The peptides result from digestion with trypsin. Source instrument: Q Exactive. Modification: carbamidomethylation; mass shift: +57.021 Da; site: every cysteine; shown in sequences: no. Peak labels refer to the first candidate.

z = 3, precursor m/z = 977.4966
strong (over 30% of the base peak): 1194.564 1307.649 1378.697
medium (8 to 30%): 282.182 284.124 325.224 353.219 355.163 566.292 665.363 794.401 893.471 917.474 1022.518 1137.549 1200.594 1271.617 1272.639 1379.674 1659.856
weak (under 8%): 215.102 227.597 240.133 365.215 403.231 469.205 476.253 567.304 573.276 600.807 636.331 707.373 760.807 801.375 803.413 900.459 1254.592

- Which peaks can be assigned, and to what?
  215.102 is b2 | 240.133 is int(APA) | 282.182 is int(PAI) | 284.124 is int(PGE) | 353.219 is int(APAI) | 355.163 is int(PGEA) | 403.231 is y3 | 476.253 is int(KEFA) | 566.292 is y4 | 567.304 is b5-H2O | 600.807 is b11(2+) | 665.363 is y5 | 794.401 is y6 | 803.413 is b16-H2O(2+) | 893.471 is y7 | 900.459 is b8-NH3 | 917.474 is b8 | 1022.518 is y8 | 1137.549 is y9 | 1194.564 is y10 | 1200.594 is b11 | 1254.592 is b12-NH3 | 1271.617 is b12 | 1307.649 is y11 | 1378.697 is y12 | 1659.856 is y15

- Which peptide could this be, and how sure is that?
  VDLKEFANPGEAPAIAIGDEVEVYLDR (99%)

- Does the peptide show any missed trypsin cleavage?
  missed=1; after K4.

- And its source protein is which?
  30S ribosomal protein S1 (Pden_3786, A1B8K8), residues 65 to 91.

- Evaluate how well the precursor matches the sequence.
  Against the calculated m/z of 977.4976, the error is -1.0 ppm.